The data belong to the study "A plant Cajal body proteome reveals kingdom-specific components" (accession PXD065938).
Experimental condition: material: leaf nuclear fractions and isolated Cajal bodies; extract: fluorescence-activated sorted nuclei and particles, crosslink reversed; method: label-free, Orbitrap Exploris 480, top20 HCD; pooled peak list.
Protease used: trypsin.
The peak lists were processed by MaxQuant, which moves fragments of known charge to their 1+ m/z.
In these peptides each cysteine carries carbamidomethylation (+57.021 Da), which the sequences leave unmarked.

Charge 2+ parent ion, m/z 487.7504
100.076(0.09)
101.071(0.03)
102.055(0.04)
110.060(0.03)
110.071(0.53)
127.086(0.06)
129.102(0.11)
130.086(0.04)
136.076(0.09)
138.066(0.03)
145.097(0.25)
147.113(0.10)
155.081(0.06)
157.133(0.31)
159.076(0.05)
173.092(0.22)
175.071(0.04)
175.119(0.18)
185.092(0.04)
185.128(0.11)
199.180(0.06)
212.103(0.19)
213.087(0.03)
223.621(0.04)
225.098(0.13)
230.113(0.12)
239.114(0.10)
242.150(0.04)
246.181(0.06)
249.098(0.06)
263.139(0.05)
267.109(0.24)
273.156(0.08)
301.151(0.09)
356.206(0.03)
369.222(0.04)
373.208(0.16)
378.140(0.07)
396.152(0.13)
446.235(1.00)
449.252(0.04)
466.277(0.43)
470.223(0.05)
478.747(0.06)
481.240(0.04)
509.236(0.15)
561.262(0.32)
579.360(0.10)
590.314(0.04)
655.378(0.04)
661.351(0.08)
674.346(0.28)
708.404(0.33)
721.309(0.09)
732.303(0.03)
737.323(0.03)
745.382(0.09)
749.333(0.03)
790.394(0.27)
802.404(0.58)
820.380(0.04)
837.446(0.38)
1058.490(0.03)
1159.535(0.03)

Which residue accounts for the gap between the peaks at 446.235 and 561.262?
Taking the difference yields 115.027, in agreement with aspartate (D), residue mass 115.027.

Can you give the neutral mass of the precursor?
A neutral mass of 973.486 Da follows from (m/z − 1.00728) × 2.

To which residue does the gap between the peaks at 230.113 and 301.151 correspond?
The gap equals 71.038 and corresponds to alanine (A), which has a residue mass of 71.037.

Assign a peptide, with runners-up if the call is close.
ATGALDPSSR (near certain)

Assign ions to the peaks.
y1 (175.119), y4 (446.235), y5 (561.262), y6 (674.346), y7 (745.382), y8 (802.404), b2 (173.092), b3 (230.113), b4 (301.151), b2-H2O (155.081), b3-H2O (212.103), a2 (145.097), a4 (273.156), precursor-H2O++ (478.747), int. GAL (242.150)

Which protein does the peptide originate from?
Uncharacterized protein LOC104247217 (LOC104247217, A0A1U7YQI2, Nicotiana sylvestris), residues 299 to 308; the same sequence is also encoded elsewhere (other genes: 2).